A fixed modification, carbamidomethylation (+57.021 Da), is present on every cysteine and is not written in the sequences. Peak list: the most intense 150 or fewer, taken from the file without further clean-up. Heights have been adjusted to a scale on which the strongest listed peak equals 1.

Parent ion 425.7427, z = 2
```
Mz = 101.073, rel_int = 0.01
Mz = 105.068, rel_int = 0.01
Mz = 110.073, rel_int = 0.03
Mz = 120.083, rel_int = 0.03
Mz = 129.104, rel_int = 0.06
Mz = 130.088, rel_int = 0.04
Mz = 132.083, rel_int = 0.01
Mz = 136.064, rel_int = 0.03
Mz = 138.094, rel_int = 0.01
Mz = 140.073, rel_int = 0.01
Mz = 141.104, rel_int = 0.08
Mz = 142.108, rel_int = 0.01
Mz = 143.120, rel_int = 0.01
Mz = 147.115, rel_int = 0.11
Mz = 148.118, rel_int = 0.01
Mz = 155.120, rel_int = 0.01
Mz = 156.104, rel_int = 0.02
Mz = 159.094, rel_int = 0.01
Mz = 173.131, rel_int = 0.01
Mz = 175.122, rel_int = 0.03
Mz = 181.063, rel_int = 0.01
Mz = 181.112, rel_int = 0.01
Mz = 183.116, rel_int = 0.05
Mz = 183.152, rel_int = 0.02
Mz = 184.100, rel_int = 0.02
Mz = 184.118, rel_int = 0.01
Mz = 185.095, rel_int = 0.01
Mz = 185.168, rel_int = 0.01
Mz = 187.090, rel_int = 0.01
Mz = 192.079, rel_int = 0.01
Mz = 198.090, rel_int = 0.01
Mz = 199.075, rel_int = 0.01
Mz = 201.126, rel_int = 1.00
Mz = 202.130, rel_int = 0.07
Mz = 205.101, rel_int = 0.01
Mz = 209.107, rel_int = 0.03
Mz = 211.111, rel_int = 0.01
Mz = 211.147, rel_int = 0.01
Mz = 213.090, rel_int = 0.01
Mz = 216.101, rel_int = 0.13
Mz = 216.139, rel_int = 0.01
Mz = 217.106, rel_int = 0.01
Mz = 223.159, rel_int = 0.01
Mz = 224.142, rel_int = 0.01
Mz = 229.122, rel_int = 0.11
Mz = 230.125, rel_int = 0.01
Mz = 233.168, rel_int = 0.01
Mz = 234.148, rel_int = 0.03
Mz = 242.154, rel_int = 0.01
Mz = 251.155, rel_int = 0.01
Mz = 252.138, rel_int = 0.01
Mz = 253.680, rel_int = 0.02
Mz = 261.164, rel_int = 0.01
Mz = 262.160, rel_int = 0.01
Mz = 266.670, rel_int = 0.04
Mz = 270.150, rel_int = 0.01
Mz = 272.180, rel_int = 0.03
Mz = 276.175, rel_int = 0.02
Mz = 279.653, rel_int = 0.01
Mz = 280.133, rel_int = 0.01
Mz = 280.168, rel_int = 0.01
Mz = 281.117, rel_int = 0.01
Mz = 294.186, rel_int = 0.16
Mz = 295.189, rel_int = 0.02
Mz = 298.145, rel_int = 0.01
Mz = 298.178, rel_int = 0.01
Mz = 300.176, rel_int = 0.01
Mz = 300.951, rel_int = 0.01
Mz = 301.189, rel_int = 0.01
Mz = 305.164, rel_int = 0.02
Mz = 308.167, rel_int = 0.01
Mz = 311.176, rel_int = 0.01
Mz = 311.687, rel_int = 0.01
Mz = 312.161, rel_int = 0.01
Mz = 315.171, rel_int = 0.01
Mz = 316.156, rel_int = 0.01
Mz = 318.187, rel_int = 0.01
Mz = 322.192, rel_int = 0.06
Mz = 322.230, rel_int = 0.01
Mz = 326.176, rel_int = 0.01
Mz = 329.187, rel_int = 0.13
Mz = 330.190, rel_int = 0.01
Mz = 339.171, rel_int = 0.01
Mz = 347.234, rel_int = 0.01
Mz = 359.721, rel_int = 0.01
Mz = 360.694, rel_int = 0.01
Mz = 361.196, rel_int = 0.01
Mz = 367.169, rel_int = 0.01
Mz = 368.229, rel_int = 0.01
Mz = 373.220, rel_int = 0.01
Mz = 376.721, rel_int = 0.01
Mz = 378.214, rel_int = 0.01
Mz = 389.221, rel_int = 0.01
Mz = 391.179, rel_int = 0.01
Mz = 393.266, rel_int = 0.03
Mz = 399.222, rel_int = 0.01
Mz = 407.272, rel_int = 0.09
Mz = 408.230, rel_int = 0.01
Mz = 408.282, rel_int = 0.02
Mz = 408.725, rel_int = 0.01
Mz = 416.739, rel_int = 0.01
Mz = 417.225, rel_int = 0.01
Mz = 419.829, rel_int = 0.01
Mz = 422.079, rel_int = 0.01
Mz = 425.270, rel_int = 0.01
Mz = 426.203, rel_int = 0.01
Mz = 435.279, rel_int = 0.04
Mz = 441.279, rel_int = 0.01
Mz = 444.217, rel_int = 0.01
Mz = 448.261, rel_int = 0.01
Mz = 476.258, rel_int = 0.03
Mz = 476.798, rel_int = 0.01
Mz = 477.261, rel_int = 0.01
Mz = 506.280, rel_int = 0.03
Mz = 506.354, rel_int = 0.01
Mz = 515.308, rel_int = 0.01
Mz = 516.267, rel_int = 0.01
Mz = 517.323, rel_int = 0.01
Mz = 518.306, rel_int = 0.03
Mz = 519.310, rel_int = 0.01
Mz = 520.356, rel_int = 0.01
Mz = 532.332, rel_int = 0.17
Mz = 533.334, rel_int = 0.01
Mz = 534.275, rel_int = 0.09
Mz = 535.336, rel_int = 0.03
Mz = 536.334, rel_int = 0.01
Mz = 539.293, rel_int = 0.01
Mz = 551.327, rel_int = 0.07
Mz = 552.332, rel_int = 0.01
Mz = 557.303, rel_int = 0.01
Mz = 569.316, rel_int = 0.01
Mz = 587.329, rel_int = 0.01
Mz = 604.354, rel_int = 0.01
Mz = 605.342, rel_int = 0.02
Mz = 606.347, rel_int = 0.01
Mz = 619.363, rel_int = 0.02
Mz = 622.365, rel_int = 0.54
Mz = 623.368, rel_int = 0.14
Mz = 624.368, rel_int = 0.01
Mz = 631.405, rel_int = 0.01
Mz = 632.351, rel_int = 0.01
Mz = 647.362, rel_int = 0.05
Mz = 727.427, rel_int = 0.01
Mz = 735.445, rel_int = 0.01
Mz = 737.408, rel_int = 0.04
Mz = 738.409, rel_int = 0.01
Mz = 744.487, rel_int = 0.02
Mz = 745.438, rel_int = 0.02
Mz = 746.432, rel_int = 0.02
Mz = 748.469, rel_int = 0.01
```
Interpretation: DLSQLFK - 0.99
Modified residues: none
Elemental formula: C39H63N9O12
From protein: Glycine--tRNA ligase beta subunit (glyS, A0A1D2LCX4)
Location: 559-565
Protein's organism: Brochothrix thermosphacta
Neutral mass: 849.471 Da
Peaks accounted for: 201.126 a2; 622.365 y5; 294.186 y2; 623.368 y5 M+1; 216.101 int(SQ); 329.187 int(LSQ); 229.122 b2; 147.115 y1; 407.272 y3; 202.130 a2 M+1; 129.104 y1-H2O; 130.088 y1-NH3; 535.336 y4; 518.306 y4-NH3; 120.083 imm F; 476.258 int(SQLF); 276.175 y2-H2O; 295.189 y2 M+1; 605.342 y5-NH3; 233.168 int(LF-CO); 330.190 int(LSQ) M+1; 261.164 int(LF); 604.354 y5-H2O; 517.323 y4-H2O; 416.739 precursor-H2O 2+; 230.125 b2 M+1; 735.445 y6; 217.106 int(SQ) M+1; 316.156 b3; 536.334 y4 M+1; 298.145 b3-H2O; 311.176 int(LSQ-H2O); 557.303 b5; 624.368 y5 M+2; 211.111 b2-H2O; 101.073 imm Q; 368.229 y6 2+; 242.154 int(QL); 519.310 y4-NH3 M+1; 444.217 b4; 198.090 int(SQ-H2O); 148.118 y1 M+1; 539.293 b5-H2O; 311.687 y5 2+; 477.261 int(SQLF) M+1; 606.347 y5-NH3 M+1

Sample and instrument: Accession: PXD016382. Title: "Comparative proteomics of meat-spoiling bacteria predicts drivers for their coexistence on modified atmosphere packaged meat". Sample details: material: bacterial cells; medium: meat simulation medium; time: exponential growth phase. The peptides come from proteins digested with trypsin. Setup: Q Exactive HF-X, HCD.